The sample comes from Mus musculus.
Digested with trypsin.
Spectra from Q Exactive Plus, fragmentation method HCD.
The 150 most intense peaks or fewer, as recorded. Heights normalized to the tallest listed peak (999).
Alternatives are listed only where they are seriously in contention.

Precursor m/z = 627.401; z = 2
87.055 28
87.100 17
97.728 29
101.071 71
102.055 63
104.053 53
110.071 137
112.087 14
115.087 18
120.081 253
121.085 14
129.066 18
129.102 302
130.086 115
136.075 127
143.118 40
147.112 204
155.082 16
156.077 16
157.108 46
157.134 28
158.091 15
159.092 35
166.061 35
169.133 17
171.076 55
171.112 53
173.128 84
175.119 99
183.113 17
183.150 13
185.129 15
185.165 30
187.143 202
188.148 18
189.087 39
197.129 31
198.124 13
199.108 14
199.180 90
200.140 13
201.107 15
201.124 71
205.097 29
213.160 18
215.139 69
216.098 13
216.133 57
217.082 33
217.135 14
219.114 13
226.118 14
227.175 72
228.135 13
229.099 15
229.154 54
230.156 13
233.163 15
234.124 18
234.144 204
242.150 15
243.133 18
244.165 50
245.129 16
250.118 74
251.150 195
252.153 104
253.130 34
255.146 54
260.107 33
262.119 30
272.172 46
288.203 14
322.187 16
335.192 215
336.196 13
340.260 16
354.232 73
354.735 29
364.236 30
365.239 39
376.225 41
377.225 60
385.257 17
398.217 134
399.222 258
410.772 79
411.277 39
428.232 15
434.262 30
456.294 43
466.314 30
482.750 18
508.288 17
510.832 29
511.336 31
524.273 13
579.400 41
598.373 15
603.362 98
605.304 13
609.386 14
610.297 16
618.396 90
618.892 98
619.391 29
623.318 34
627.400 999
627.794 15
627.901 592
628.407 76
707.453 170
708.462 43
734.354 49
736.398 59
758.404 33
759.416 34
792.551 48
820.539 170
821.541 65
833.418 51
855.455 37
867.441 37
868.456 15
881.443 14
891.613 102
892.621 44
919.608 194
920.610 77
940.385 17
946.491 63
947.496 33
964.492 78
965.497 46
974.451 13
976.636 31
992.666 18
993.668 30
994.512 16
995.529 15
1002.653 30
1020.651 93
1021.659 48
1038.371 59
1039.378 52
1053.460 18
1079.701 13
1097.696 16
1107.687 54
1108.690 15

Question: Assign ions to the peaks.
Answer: imm(Q) = 101.07 | imm(R-NH3) = 112.09 | y_1-H2O = 129.10 | y_1-NH3 = 130.09 | y_1 = 147.11 | y_2-H2O = 216.13 | y_2-H2O isotope = 217.14 | y_2 = 234.14 | y_3 = 335.19 | y_3 isotope = 336.20 | b_6^2 = 354.23 | b_6^2 isotope = 354.74 | b_7^2 = 410.77 | b_7^2 isotope = 411.28 | y_4 = 434.26 | b_4 = 466.31 | b_9^2 = 510.83 | b_9^2 isotope = 511.34 | b_5 = 579.40 | prec-H2O^2 = 618.40 | prec-NH3^2 = 618.89 | prec-NH3^2 isotope = 619.39 | prec^2 = 627.40 | prec^2 isotope = 627.90 | prec^2 2nd isotope = 628.41 | b_6 = 707.45 | b_6 isotope = 708.46 | b_7 = 820.54 | b_7 isotope = 821.54 | a_8 = 891.61 | a_8 isotope = 892.62 | b_8 = 919.61 | b_8 isotope = 920.61 | a_9 = 992.67 | b_9-H2O = 1002.65 | b_9 = 1020.65 | b_9 isotope = 1021.66 | y_10 = 1097.70 | b_10 = 1107.69 | b_10 isotope = 1108.69

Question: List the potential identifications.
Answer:
1. RPLVLQLVTSK, probability 99%